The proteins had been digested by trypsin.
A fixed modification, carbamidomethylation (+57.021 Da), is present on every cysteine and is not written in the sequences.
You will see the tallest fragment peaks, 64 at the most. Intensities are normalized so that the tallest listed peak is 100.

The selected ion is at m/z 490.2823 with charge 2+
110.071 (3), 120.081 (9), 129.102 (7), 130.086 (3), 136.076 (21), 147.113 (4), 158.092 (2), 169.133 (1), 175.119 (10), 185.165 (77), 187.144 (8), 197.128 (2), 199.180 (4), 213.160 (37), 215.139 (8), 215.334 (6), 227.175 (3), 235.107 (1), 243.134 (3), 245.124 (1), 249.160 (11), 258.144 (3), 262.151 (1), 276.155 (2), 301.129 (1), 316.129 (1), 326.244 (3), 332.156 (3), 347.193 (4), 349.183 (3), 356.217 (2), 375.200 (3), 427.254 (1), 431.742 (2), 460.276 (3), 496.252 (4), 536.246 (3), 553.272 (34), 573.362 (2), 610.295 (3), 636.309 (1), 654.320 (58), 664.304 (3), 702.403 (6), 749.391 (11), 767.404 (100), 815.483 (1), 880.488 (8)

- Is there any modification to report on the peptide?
  Nope.

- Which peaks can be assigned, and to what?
  767.404 is y7, 185.165 is a2, 654.320 is y6, 213.160 is b2, 553.272 is y5, 749.391 is y7-H2O, 175.119 is y1, 120.081 is imm(F), 187.144 is internal LT-CO, 215.139 is internal LT, 880.488 is y8, 496.252 is y4, 199.180 is internal IL-CO, 349.183 is y3, 375.200 is y7-H2O(2+), 332.156 is y3-NH3, 227.175 is internal IL, 536.246 is y5-NH3, 326.244 is b3, 197.128 is internal LT-H2O, 431.742 is y8-H2O(2+), 158.092 is y1-NH3, 245.124 is y2-NH3, 636.309 is y6-H2O, 235.107 is internal FS, 262.151 is y2

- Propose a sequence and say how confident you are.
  {"VILTGFSSR": "near certain, 99%"}

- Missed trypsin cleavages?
  Missed cleavages: none.

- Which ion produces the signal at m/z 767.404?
  m/z 767.404 is assigned as y7, that is, the last 7 residues (LTGFSSR), charge 1+.

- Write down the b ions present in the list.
  b2 and b3.

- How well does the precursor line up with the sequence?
  The calculated m/z equals 490.2822; accordingly, the error equals +0.2 ppm.